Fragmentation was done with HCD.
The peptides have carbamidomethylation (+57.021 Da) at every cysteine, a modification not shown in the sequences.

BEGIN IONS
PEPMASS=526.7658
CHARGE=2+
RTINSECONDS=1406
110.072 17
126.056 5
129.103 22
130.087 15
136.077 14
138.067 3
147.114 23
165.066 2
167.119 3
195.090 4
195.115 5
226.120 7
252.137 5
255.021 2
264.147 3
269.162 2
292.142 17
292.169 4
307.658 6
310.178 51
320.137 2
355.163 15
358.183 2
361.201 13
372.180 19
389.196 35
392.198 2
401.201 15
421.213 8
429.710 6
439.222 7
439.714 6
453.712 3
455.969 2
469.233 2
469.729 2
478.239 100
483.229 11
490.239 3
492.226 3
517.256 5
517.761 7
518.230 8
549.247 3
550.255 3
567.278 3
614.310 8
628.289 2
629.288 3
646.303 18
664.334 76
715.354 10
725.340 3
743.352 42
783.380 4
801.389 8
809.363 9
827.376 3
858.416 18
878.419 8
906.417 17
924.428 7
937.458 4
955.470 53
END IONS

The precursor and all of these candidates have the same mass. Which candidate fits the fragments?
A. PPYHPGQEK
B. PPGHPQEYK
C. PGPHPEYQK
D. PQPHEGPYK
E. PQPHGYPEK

Select B (PPGHPQEYK). How many b and y ions does each candidate match? 9 for A, 20 for B, 11 for C, 10 for D and 7 for E.

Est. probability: 0.99
Annotated peaks: H immonium = 110.072 | y1-H2O+ = 129.103 | y1-NH3+ = 130.087 | Y immonium = 136.077 | y1+ = 147.114 | a2+ = 167.119 | internal GH = 195.090 | b2+ = 195.115 | internal PQ = 226.120 | b3+ = 252.137 | internal PGH = 292.142 | y2-H2O+ = 292.169 | b6++ = 307.658 | y2+ = 310.178 | internal PQE = 355.163 | a4+ = 361.201 | b7++ = 372.180 | b4+ = 389.196 | y6-H2O++ = 392.198 | y6++ = 401.201 | y3-H2O+ = 421.213 | y7++ = 429.710 | y3+ = 439.222 | b8++ = 453.712 | y8-H2O++ = 469.233 | y8-NH3++ = 469.729 | y8++ = 478.239 | internal HPQE = 492.226 | internal PGHPQ = 517.256 | parent-H2O++ = 517.761 | internal PQEY = 518.230 | y4-NH3+ = 550.255 | y4+ = 567.278 | b6+ = 614.310 | internal PGHPQE = 646.303 | y5+ = 664.334 | a7+ = 715.354 | b7-H2O+ = 725.340 | b7+ = 743.352 | y6-H2O+ = 783.380 | y6+ = 801.389 | y7+ = 858.416 | a8+ = 878.419 | b8+ = 906.417 | y8-H2O+ = 937.458 | y8+ = 955.470